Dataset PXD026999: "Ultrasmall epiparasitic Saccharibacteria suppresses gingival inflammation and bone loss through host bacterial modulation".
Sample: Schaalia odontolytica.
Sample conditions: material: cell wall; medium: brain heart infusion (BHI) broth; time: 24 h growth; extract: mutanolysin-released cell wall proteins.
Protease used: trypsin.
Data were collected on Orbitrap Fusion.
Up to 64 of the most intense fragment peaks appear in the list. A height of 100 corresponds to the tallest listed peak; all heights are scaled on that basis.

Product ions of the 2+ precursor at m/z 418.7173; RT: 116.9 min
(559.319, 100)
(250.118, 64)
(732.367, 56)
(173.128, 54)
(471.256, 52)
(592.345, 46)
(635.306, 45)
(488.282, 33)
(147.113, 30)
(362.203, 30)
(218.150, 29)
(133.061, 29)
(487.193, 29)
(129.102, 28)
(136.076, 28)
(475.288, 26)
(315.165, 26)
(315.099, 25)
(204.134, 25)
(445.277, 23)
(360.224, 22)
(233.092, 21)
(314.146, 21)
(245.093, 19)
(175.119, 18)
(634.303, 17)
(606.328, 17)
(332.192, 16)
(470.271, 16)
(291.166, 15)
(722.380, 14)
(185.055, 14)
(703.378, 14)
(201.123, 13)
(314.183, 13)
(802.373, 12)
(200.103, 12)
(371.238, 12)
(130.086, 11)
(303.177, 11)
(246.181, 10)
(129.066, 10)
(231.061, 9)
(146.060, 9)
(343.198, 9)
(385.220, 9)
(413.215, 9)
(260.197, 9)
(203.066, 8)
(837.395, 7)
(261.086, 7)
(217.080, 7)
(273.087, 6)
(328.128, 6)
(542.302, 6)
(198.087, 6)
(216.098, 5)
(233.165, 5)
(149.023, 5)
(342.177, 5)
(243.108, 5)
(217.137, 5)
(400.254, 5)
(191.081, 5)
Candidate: NYAQNVK
Reliability: 0.99
Close rivals: nothing close
Modified residues: none
Formula: C36H57N11O12
Calculated monoisotopic mass: 835.4188 Da
Precursor mass error: +1.5 ppm
Matched intensity: 37%
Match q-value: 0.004
Protein match: DNA-directed RNA polymerase subunit beta' (rpoC, A0A0V8RY84)
Protein's organism: Schaalia odontolytica
Residues the ladder does not order: none
Marked peaks: 129.102 is y1-18, 130.086 is y1-17, 136.076 is immonium Y, 147.113 is y1, 246.181 is y2, 250.118 is a2, 261.086 is b2-17, 314.146 is int. AQN, 342.177 is int. QNV, 343.198 is y3-17, 360.224 is y3, 413.215 is int. AQNV, 470.271 is y4-18, 471.256 is y4-17, 488.282 is y4, 559.319 is y5, 722.380 is y6